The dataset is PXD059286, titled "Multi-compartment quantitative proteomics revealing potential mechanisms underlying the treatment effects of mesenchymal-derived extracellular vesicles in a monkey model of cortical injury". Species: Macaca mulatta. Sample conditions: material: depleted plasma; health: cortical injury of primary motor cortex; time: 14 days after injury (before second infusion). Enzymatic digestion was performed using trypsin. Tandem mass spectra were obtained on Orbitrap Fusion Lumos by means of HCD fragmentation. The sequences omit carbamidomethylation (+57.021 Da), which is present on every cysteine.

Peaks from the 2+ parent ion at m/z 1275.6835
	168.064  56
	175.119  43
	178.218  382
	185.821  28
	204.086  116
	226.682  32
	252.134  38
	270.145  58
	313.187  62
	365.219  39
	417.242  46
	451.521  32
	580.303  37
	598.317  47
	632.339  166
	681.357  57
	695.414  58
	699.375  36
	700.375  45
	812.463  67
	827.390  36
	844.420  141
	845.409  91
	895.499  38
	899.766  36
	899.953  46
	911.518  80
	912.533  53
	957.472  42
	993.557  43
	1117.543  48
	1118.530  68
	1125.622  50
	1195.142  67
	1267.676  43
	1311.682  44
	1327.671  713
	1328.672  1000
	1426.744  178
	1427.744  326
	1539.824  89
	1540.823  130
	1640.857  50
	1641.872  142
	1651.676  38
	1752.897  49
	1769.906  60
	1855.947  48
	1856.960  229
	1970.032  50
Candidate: LAQPATLSQTIVPICLPDSGLAER
Confidence: strong, 90%
Mods: only the fixed ones
Molecular formula: C111H188N30O36S
Error: +0.0 ppm
Precursor neutral mass: 2549.352 Da
Order not shown by the fragments: L1-Q3, P4-L7, S8-Q9, P13-I14, C15-L16, P17-D18, S19-E23
Ions assigned: 175.12 is y1, 632.34 is y6, 844.42 is y8, 1117.54 is y10, 1327.67 is y12, 1426.74 is y13, 1539.82 is y14, 1640.86 is y15, 1855.95 is y17, 313.19 is b3, 695.41 is b7, 827.39 is y8-NH3, 252.13 is internal PAT-H2O, 270.15 is internal PAT, 598.32 is internal PATLSQ, 1328.67 is y12 isotope, 1540.82 is y14 isotope